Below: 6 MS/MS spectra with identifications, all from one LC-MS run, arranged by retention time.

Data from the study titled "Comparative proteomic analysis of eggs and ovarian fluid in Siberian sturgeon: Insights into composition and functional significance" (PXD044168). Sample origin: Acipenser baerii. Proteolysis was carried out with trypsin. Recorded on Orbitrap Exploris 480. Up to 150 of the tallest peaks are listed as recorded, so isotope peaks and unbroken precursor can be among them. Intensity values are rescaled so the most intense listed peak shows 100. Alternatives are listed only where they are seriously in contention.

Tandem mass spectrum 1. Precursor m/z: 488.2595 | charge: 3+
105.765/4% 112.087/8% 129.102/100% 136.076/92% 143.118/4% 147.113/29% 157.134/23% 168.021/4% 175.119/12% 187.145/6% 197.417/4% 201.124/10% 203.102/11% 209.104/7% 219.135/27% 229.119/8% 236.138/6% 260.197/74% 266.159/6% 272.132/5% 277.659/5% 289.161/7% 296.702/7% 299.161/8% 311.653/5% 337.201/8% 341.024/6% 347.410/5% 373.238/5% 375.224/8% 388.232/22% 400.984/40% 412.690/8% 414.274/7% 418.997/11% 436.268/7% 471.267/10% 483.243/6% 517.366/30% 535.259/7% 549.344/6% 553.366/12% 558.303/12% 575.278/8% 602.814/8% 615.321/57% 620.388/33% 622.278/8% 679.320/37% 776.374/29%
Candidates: {"KHAVLAYGSM(+15.99)VNR selected as M+1": "almost certain"}
Order not fixed by the main ion series: K1-H2
Peaks accounted for: y1 at 175.119, y2 at 289.161, y3 at 388.232, y4 at 535.259, y5^2 at 311.653, y6 at 679.320, b2 at 266.159, b3 at 337.201, b4 at 436.268, b5 at 549.344, b6 at 620.388, y2-NH3 at 272.132, y4-CH4SO at 471.267, y5-CH4SO at 558.303, y6-CH4SO at 615.321, y7-H2O^2 at 412.690, imm R-NH3 at 112.087, imm Y at 136.076

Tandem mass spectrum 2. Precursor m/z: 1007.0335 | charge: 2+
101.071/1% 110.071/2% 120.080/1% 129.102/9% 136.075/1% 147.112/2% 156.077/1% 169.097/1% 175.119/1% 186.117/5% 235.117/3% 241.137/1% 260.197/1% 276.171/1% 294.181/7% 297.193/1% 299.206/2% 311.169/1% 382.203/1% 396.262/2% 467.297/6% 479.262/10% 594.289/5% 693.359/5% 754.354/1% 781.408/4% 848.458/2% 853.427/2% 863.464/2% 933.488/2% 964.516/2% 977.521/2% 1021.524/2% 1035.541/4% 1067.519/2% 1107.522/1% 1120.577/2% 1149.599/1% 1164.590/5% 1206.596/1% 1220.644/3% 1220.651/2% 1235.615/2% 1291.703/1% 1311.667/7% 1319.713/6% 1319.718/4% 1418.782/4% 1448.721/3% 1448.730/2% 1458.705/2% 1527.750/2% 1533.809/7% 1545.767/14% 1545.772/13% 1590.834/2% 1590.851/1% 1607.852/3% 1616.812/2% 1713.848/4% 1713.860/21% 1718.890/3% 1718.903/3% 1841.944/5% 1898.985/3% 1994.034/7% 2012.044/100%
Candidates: {"IGKPAPHFEATAVVDGQFK selected as M+1": "almost certain"}
Order not fixed by the main ion series: none
Peaks accounted for: y1 at 147.112, y2 at 294.181, y4 at 479.262, y5 at 594.289, y6 at 693.359, y8 at 863.464, y9 at 964.516, y10 at 1035.541, y11 at 1164.590, y12 at 1311.667, y13 at 1448.721, y14 at 1545.772, y15 at 1616.812, y16 at 1713.860, y17 at 1841.944, y18 at 1898.985, b3 at 299.206, b4 at 396.262, b5 at 467.297, b9 at 977.521, b11 at 1149.599, b12 at 1220.644, b13 at 1319.713, b14 at 1418.782, b15 at 1533.809, b16 at 1590.834, b17 at 1718.890, b18^2 at 933.488, y1-H2O at 129.102, y2-H2O at 276.171, y14-H2O at 1527.750, internal-PA at 169.097, internal-PH at 235.117, internal-KPA at 297.193, imm Q at 101.071, imm H at 110.071, imm F at 120.080

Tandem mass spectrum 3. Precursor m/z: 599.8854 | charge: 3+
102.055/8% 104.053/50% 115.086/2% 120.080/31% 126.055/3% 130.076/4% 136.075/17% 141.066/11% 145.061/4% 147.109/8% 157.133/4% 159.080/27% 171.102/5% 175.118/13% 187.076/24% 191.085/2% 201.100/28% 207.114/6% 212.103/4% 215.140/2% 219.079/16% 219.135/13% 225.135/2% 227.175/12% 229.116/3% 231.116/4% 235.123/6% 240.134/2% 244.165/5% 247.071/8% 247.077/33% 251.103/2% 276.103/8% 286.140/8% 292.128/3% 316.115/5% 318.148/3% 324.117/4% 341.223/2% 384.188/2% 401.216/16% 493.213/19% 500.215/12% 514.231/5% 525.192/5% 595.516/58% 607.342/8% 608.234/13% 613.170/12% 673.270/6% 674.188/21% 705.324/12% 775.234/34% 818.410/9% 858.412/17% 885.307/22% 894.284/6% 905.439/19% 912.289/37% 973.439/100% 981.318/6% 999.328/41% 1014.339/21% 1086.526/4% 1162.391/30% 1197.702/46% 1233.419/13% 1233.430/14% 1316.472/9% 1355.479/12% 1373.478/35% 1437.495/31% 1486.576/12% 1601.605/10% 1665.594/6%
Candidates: {"MDIGM(+15.99)AYSHTC(+45.99)SNC(+45.99)R selected as M+1": "almost certain"}
Order not fixed by the main ion series: G4-M5, S12-N13
Peaks accounted for: y1 at 175.118, y2 at 324.117, y4 at 525.192, y5 at 674.188, y6 at 775.234, y7 at 912.289, y8 at 999.328, y9 at 1162.391, y10 at 1233.430, y12 at 1437.495, y14 at 1665.594, b2 at 247.077, y7-H2O at 894.284, y8-H2O at 981.318, y11-CH4SO at 1316.472, y13-CH4SO at 1486.576, y14-CH4SO at 1601.605, b5-CH4SO at 500.215, a2 at 219.079, internal-GM(+15.99)A at 276.103, internal-DIG at 286.140, internal-IGM(+15.99) at 318.148, imm M at 104.053, imm Y at 136.075

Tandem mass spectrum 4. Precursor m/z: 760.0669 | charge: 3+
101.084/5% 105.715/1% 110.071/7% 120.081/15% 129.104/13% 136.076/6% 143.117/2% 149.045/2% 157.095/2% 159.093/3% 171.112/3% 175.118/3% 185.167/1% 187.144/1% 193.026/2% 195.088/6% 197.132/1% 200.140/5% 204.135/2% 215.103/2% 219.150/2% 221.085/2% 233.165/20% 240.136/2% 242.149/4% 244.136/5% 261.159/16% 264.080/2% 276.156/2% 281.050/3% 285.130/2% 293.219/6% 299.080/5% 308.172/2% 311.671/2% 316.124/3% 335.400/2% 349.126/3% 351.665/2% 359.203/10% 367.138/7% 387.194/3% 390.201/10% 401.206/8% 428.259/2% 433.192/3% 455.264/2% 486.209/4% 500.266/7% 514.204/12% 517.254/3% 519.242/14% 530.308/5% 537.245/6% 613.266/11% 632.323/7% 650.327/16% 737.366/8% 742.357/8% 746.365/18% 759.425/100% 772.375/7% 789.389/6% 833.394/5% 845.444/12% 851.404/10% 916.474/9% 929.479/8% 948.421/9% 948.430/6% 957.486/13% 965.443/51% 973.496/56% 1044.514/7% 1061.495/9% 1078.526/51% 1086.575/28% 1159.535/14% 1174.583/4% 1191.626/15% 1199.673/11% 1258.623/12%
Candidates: {"GHLDNISNNLLIGAVNIENEK selected as M+1": "almost certain"}
Order not fixed by the main ion series: G1-H2, D4-N5, E20-K21
Peaks accounted for: y2 at 276.156, y3 at 390.201, y4 at 519.242, y5 at 632.323, y6 at 746.365, y7 at 845.444, y8 at 916.474, y9 at 973.496, y10 at 1086.575, y11 at 1199.673, b2 at 195.088, b3 at 308.172, b5 at 537.245, b6 at 650.327, b7 at 737.366, b8 at 851.404, b9 at 965.443, b10 at 1078.526, b11 at 1191.626, y1-H2O at 129.104, b8-H2O at 833.394, b9-NH3 at 948.421, b10-NH3 at 1061.495, b11-NH3 at 1174.583, internal-IG-CO at 143.117, internal-IG at 171.112, internal-IGA at 242.149, internal-SNN at 316.124, internal-NNLL at 455.264, imm H at 110.071

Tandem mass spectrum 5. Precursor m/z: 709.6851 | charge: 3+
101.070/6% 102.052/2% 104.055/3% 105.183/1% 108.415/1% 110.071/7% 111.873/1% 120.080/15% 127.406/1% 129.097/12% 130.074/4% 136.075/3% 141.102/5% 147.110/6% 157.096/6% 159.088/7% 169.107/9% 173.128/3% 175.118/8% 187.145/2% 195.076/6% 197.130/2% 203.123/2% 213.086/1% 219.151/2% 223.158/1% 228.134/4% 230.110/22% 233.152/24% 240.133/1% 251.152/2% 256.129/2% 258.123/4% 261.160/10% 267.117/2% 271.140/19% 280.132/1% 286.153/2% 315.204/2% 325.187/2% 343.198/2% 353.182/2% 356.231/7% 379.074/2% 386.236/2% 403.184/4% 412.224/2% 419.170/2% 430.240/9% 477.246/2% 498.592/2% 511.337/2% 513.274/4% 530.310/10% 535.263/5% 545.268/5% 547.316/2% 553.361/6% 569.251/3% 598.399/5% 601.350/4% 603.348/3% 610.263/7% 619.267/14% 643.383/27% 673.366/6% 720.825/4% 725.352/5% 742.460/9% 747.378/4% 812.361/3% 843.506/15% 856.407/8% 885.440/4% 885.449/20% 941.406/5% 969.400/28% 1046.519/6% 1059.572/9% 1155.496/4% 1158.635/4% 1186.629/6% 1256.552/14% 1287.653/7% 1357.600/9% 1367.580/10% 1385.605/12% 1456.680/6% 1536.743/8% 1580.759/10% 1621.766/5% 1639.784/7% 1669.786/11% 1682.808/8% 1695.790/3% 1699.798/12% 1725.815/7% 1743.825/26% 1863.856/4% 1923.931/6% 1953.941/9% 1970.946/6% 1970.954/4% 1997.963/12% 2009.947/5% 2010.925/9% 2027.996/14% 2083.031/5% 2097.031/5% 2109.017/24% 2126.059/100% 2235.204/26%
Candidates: {"VGNIYSPAEVSETVINIQR with a calcium ion in place of two protons (+37.947 Da); the site is not settled": "highly likely"}
Peaks accounted for: y1 at 175.118, y4 at 530.310, y5 at 643.383, y6 at 742.460, y7 at 843.506, y9 at 1059.572, y10 at 1158.635, y13^2 at 747.378, y14 at 1580.759, y15 at 1743.825, y17 at 1970.946, y18 at 2027.996, b2 at 157.096, b3 at 271.140, b9 at 969.400, b11 at 1155.496, b13 at 1385.605, y2-NH3 at 286.153, y4-NH3 at 513.274, y15-H2O at 1725.815, y17-NH3 at 1953.941, y18-H2O at 2009.947, y18-NH3 at 2010.925, b13-H2O at 1367.580, a9 at 941.406, a13 at 1357.600, internal-SPA at 256.129, imm Q at 101.070, imm Y at 136.075

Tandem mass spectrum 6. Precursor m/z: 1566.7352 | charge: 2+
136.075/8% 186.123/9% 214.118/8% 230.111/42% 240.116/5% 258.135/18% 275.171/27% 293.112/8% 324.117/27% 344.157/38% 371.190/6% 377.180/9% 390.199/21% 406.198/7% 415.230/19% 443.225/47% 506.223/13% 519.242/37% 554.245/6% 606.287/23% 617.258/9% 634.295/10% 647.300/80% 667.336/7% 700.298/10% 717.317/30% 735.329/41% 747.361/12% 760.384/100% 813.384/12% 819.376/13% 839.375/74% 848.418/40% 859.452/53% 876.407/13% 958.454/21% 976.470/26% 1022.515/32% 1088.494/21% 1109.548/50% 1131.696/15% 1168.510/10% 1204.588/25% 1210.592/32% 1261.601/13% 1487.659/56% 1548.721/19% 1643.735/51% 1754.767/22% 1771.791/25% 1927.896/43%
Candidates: {"TQNVYELQEVGVQGVC(+45.99)QTSYVIQEDQK selected as M+1": "almost certain"}
Order not fixed by the main ion series: T1-Q2, E9-V10, G14-V15, C16-Q17, Q26-K27
Peaks accounted for: y2 at 275.171, y3 at 390.199, y4 at 519.242, y5 at 647.300, y6 at 760.384, y7 at 859.452, y8 at 1022.515, y9 at 1109.548, y10 at 1210.592, y12 at 1487.659, y14 at 1643.735, y15 at 1771.791, y17 at 1927.896, b2 at 230.111, b3 at 344.157, b4 at 443.225, b5 at 606.287, b6 at 735.329, b7 at 848.418, b8 at 976.470, b10 at 1204.588, b11 at 1261.601, y15-NH3 at 1754.767, b6-H2O at 717.317, b8-H2O at 958.454, b9-NH3 at 1088.494, a4 at 415.230, internal-NV-CO at 186.123, internal-NV at 214.118, internal-YE at 293.112, internal-ELQ at 371.190, internal-NVY at 377.180, internal-YEL at 406.198, internal-NVYE at 506.223, imm Y at 136.075